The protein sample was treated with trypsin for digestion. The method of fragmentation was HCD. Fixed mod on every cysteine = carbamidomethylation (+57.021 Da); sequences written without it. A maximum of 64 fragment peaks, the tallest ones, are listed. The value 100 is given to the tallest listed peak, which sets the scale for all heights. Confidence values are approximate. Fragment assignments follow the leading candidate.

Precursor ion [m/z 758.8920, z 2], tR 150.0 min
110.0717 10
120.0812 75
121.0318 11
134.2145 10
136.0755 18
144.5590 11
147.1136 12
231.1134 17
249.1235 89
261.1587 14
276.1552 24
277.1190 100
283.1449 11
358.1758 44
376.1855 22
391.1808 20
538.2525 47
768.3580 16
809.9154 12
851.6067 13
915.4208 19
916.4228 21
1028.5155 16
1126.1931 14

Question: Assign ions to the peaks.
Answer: 147.1136 y1, 276.1552 y2, 391.1808 y3, 538.2525 y4, 768.3580 y6, 915.4208 y7, 1028.5155 y8, 277.1190 b2, 376.1855 b3, 358.1758 b3-18, 249.1235 a2, 261.1587 internal LF, 120.0812 imm. F, 916.4228 y7+i

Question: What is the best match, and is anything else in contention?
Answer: EFVLLFMVFDEK - 99%

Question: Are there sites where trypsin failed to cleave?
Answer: It has none.

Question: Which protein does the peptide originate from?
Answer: Coagulation factor V (F5, O88783, Mus musculus), residues 1728 to 1739.

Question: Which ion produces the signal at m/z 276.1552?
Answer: The ion observed at m/z 276.1552 is y2. It represents the last 2 residues (EK), charge 1+.

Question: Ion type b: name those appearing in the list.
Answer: b2 and b3.